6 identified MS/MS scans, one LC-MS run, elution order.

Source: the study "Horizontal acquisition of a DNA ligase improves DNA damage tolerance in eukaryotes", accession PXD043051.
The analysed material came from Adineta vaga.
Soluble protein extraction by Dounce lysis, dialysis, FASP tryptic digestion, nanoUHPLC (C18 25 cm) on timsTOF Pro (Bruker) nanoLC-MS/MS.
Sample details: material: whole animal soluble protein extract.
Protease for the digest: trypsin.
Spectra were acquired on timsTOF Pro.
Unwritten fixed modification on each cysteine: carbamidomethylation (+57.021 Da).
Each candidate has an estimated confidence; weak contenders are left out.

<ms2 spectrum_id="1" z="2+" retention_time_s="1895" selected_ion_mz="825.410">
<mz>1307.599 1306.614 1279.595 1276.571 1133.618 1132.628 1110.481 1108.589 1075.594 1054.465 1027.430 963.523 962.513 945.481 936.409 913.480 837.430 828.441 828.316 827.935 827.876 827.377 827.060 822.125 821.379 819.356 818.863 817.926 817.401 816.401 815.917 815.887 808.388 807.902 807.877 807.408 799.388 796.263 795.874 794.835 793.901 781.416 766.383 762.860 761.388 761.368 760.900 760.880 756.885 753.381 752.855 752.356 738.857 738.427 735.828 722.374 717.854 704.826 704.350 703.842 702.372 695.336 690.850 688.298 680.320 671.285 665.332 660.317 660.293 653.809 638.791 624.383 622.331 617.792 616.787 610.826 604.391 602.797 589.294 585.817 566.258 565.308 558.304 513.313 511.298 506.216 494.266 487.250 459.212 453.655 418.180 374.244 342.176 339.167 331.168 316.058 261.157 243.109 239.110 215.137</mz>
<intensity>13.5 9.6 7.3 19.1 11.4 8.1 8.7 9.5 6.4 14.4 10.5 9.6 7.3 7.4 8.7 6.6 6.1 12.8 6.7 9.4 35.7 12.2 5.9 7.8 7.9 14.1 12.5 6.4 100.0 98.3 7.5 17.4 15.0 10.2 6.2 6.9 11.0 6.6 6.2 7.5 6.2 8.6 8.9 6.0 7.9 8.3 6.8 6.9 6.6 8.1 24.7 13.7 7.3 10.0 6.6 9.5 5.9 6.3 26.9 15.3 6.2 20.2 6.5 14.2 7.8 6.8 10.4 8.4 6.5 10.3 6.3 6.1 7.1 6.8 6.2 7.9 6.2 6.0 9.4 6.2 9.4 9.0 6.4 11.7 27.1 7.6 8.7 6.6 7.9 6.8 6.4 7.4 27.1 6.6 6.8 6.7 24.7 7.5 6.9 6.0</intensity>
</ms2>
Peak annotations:
| m/z | ion |
|---|---|
| 215.137 | a2 |
| 261.157 | y2 |
| 374.244 | y3 |
| 494.266 | y4-NH3 |
| 511.298 | y4 |
| 558.304 | y10-NH3^2 |
| 624.383 | y5 |
| 638.791 | b11^2 |
| 688.298 | b6 |
| 695.336 | b12^2 |
| 704.350 | y12^2 |
| 738.427 | y6 |
| 752.356 | b13^2 |
| 752.855 | b13^2 isotope |
| 760.880 | y13^2 |
| 761.388 | y13^2 isotope |
| 816.401 | precursor-H2O^2 |
| 945.481 | y8-NH3 |
| 962.513 | y8 |
| 1075.594 | y9 |
| 1132.628 | y10 |
| 1276.571 | b11 |
Leading candidate: ELCDGLHSNIHLNK (0.99)

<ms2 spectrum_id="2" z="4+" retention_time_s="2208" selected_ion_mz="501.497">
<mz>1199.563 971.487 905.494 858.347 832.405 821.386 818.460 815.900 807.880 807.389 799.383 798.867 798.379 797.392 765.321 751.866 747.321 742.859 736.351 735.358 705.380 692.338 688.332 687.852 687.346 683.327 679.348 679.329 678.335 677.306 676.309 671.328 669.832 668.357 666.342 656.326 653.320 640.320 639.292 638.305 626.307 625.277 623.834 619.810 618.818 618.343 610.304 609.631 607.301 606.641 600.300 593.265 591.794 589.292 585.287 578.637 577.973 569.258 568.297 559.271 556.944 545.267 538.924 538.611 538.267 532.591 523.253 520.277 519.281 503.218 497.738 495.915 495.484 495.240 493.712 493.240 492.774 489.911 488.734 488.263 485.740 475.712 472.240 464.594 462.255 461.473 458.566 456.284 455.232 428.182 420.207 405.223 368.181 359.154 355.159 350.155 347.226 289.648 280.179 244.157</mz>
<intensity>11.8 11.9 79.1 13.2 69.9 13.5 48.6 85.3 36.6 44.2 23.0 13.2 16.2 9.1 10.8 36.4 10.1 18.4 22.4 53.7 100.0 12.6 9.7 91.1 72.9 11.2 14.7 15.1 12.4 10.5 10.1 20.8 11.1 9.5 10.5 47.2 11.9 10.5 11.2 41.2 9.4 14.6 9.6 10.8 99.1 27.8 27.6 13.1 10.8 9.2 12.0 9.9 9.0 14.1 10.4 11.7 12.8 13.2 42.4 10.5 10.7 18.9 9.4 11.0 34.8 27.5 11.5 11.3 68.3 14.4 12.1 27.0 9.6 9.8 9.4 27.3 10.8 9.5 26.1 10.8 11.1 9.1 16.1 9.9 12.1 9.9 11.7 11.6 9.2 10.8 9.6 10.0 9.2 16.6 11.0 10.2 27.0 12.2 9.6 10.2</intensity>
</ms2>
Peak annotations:
| m/z | ion |
|---|---|
| 368.181 | y5^2 |
| 405.223 | int TFR |
| 458.566 | y10^3 |
| 568.297 | y8^2 |
| 610.304 | y9-NH3^2 |
| 618.818 | y9^2 |
| 626.307 | b10-NH3^2 |
| 638.305 | y4 |
| 678.335 | y10-H2O^2 |
| 683.327 | b11^2 |
| 687.346 | y10^2 |
| 687.852 | y10^2 isotope |
| 735.358 | y5 |
| 742.859 | y11-H2O^2 |
| 751.866 | y11^2 |
| 807.389 | y12-NH3^2 |
| 815.900 | y12^2 |
| 832.405 | y6 |
| 971.487 | y7-NH3 |
Leading candidate: WSVQEHTFRPPYYHR (0.99)

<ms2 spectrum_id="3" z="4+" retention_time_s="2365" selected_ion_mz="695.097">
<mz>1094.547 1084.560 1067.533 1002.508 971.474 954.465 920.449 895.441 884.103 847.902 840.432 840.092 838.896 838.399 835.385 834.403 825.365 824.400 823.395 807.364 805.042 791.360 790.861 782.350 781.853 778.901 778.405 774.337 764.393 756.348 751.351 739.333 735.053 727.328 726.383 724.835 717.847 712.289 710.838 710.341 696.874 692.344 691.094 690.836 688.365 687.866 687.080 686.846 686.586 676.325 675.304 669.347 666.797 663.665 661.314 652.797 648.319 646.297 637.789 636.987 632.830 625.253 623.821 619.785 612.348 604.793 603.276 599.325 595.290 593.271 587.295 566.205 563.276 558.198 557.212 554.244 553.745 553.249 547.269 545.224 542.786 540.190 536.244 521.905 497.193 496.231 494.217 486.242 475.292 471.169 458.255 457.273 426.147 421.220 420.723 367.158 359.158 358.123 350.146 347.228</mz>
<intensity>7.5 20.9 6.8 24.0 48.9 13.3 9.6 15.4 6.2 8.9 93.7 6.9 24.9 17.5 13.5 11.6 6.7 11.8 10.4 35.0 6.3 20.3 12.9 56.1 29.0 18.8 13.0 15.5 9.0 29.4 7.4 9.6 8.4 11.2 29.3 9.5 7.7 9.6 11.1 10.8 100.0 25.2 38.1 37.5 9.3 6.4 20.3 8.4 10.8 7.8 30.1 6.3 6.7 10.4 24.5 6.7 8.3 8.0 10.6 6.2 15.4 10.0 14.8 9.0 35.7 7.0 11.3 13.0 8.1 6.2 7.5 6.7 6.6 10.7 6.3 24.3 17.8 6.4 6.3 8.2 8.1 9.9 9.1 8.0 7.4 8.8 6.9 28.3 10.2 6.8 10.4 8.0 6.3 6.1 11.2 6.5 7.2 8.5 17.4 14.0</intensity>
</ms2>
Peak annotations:
| m/z | ion |
|---|---|
| 347.228 | y3 |
| 350.146 | int PHD |
| 359.158 | int DVSG |
| 420.723 | y7^2 |
| 457.273 | y4-H2O |
| 458.255 | y4-NH3 |
| 471.169 | b4-NH3 |
| 475.292 | y4 |
| 486.242 | y8^2 |
| 496.231 | b9-NH3^2 |
| 497.193 | int MNNH |
| 536.244 | int PHDVS |
| 542.786 | y9^2 |
| 553.249 | b10-H2O^2 |
| 553.745 | b10-NH3^2 |
| 554.244 | b10-NH3^2 isotope |
| 557.212 | b5-H2O |
| 558.198 | b5-NH3 |
| 593.271 | int PHDVSG |
| 599.325 | y10^2 |
| 603.276 | b11-NH3^2 |
| 612.348 | y5 |
| 646.297 | b12-H2O^2 |
| 648.319 | y11-NH3^2 |
| 675.304 | b13-NH3^2 |
| 690.836 | precursor-NH3^4 |
| 724.835 | b14-NH3^2 |
| 726.383 | y6 |
| 735.053 | y20^3 |
| 756.348 | b7-H2O |
| 778.405 | y14^2 |
| 778.901 | y14^2 isotope |
| 781.853 | b15-H2O^2 |
| 782.350 | b15-NH3^2 |
| 790.861 | b15^2 |
| 791.360 | b15^2 isotope |
| 823.395 | y7-NH3 |
| 838.399 | b16-H2O^2 |
| 838.896 | b16-NH3^2 |
| 840.092 | y23^3 |
| 840.432 | y7 |
| 895.441 | b17-NH3^2 |
| 954.465 | y8-NH3 |
| 971.474 | y8 |
| 1002.508 | y18^2 |
| 1067.533 | y9-NH3 |
| 1084.560 | y9 |
Leading candidate: QMNNSAKPHDVSGVDLLMNNHQSLK (0.99)

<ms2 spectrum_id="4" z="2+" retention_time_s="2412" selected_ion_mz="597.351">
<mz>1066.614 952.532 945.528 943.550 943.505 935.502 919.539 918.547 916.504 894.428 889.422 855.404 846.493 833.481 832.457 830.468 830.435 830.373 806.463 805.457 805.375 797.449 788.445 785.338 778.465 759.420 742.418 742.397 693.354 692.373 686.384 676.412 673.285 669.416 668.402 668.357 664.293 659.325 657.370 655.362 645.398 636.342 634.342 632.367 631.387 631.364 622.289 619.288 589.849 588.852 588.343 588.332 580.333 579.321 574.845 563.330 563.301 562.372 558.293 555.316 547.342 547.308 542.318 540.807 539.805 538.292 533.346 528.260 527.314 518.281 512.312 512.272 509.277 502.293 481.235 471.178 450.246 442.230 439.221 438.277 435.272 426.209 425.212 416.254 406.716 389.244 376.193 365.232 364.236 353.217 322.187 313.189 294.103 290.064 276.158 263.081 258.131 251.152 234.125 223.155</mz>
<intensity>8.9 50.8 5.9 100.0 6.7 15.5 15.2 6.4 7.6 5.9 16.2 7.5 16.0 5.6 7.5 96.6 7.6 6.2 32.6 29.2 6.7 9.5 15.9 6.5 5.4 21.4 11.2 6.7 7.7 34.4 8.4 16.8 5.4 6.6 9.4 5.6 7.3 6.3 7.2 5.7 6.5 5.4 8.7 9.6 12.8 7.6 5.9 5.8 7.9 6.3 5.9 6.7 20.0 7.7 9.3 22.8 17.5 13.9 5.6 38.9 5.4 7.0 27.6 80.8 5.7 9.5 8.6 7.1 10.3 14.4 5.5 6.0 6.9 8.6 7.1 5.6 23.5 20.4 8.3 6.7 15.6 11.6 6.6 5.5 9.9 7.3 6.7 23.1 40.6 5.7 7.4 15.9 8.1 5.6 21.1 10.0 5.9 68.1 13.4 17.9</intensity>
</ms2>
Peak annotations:
| m/z | ion |
|---|---|
| 223.155 | a2 |
| 251.152 | b2 |
| 276.158 | y2 |
| 313.189 | int LAQ |
| 322.187 | int HLA |
| 364.236 | b3 |
| 389.244 | y3 |
| 435.272 | b4 |
| 442.230 | int AQLE |
| 450.246 | int HLAQ |
| 518.281 | y4 |
| 540.807 | y9^2 |
| 563.330 | b5 |
| 588.343 | precursor-H2O^2 |
| 631.364 | y5 |
| 676.412 | b6 |
| 742.397 | y6-NH3 |
| 759.420 | y6 |
| 788.445 | b7-NH3 |
| 805.457 | b7 |
| 830.468 | y7 |
| 918.547 | b8 |
| 943.550 | y8 |
Leading candidate: IHLAQLEIEK (0.99)

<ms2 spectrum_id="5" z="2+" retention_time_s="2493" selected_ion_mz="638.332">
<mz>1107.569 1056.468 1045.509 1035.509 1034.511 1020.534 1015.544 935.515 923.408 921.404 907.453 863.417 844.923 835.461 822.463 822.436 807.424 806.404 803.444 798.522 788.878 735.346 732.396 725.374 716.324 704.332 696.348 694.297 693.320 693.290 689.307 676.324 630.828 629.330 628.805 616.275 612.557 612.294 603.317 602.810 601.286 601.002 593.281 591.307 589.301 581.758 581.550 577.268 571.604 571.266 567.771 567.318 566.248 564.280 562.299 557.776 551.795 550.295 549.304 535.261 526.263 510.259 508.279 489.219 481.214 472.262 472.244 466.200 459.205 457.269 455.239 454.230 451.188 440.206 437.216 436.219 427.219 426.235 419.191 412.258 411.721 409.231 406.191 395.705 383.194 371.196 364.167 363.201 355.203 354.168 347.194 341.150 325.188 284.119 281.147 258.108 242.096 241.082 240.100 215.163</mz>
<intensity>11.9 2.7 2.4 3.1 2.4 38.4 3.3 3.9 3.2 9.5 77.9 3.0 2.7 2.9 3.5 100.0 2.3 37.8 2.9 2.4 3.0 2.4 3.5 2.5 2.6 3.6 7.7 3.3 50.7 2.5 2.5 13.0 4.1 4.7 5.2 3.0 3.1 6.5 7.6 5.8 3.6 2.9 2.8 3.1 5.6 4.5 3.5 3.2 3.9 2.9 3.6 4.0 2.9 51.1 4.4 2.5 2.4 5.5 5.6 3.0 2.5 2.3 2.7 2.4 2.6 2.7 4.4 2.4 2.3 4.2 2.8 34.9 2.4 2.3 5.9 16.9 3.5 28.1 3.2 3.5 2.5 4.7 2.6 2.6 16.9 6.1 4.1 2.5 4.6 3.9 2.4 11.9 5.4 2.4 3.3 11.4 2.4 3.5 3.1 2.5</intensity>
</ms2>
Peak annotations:
| m/z | ion |
|---|---|
| 284.119 | b3 |
| 341.150 | b4 |
| 363.201 | y6^2 |
| 383.194 | int PDGI |
| 411.721 | y7^2 |
| 426.235 | a5 |
| 436.219 | b5-H2O |
| 454.230 | b5 |
| 589.301 | int PLTNY |
| 602.810 | y11^2 |
| 603.317 | y11^2 isotope |
| 612.294 | y5 |
| 629.330 | precursor-H2O^2 |
| 725.374 | y6 |
| 822.436 | y7 |
| 935.515 | y8 |
| 1107.569 | y10 |
Leading candidate: APDGIPLTNYSK (0.98)
Likely also present: EQLTLEPYER [z=2] - b2 258.108, y4 564.280, y5 693.320, y6 806.404, y7 907.453, y8 1020.534

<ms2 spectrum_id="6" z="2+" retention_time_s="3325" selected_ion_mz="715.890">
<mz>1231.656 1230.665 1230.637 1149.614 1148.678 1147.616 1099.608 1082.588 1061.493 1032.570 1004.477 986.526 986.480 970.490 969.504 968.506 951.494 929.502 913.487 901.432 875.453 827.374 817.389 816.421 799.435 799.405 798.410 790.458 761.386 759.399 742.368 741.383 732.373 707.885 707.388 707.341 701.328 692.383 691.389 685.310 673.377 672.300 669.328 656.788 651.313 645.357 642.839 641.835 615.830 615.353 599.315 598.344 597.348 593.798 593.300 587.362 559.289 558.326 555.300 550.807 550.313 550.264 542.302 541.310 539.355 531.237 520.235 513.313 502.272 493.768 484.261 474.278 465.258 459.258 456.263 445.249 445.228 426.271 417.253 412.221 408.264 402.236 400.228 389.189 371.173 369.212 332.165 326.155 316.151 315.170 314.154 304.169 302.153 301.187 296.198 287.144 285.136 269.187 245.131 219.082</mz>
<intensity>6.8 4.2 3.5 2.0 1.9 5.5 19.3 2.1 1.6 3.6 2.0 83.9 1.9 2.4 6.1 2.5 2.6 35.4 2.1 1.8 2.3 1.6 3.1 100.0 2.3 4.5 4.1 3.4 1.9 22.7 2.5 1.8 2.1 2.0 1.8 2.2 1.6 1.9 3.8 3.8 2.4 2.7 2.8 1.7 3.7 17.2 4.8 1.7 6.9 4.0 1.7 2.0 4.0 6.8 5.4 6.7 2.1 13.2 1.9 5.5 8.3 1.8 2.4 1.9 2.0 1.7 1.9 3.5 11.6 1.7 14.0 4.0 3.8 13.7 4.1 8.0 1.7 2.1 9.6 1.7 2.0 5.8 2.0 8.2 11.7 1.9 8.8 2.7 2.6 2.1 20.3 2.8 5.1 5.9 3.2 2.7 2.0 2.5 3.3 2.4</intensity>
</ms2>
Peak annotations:
| m/z | ion |
|---|---|
| 219.082 | int SM |
| 245.131 | int ML |
| 301.187 | y3 |
| 302.153 | int MLG |
| 304.169 | a3 |
| 314.154 | b3-H2O |
| 332.165 | b3 |
| 389.189 | int SMLG |
| 402.236 | y4 |
| 417.253 | a4 |
| 445.249 | b4 |
| 459.258 | y5 |
| 465.258 | y10^2 |
| 474.278 | a5 |
| 484.261 | b5-H2O |
| 493.768 | y11^2 |
| 502.272 | b5 |
| 541.310 | y12-H2O^2 |
| 550.313 | y12^2 |
| 558.326 | y6 |
| 587.362 | a6 |
| 597.348 | b6-H2O |
| 615.353 | b6 |
| 615.830 | y13^2 |
| 645.357 | y7 |
| 741.383 | y8-H2O |
| 742.368 | y8-NH3 |
| 759.399 | y8 |
| 798.410 | y9-H2O |
| 799.405 | y9-NH3 |
| 816.421 | y9 |
| 929.502 | y10 |
| 968.506 | y11-H2O |
| 969.504 | y11-NH3 |
| 986.526 | y11 |
| 1082.588 | y12-NH3 |
| 1099.608 | y12 |
| 1230.637 | y13 |
Leading candidate: LSMLGLGNSVGTGPK (0.99)